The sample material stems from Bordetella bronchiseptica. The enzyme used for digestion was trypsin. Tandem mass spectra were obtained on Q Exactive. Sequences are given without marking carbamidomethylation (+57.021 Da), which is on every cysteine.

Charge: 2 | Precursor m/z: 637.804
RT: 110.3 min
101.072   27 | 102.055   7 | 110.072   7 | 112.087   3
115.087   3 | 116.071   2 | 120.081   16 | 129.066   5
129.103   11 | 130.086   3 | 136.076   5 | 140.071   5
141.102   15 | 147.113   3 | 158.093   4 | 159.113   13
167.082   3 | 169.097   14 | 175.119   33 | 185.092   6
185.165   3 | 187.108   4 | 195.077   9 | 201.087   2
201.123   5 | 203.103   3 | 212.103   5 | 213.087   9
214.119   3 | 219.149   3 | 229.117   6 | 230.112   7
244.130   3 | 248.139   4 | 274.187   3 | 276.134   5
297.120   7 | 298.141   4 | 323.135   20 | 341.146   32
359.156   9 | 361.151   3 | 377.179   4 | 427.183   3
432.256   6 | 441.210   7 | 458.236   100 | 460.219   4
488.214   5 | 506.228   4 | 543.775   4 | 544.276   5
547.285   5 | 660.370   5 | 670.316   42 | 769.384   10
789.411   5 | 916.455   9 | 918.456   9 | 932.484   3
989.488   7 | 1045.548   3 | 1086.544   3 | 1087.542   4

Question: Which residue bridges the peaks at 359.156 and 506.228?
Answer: The step is 147.072; phenylalanine (F) has residue mass 147.068 and matches it.

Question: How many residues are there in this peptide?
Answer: The peptide is 11 residues long.

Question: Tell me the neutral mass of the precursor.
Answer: 1273.593 Da, which is the difference m/z − 1.00728 multiplied by 2.

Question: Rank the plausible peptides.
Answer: ETQFVPDPADR
Posterior probability: 99%
Alternative assignments: none in contention

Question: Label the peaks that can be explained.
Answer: 101.072 (imm. Q) | 102.055 (a1) | 112.087 (imm. R-NH3) | 120.081 (imm. F) | 141.102 (int(PA-CO)) | 158.093 (y1-NH3) | 169.097 (int(PA)) | 175.119 (y1) | 203.103 (a2) | 212.103 (int(TQ-H2O)) | 213.087 (b2-H2O) | 230.112 (int(TQ)) | 248.139 (int(QF-CO)) | 276.134 (int(QF)) | 341.146 (b3-H2O) | 359.156 (b3) | 377.179 (int(TQF)) | 441.210 (y4-NH3) | 458.236 (y4) | 488.214 (b4-H2O) | 506.228 (b4) | 670.316 (y6) | 769.384 (y7) | 916.455 (y8)

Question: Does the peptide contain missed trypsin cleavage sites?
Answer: None present.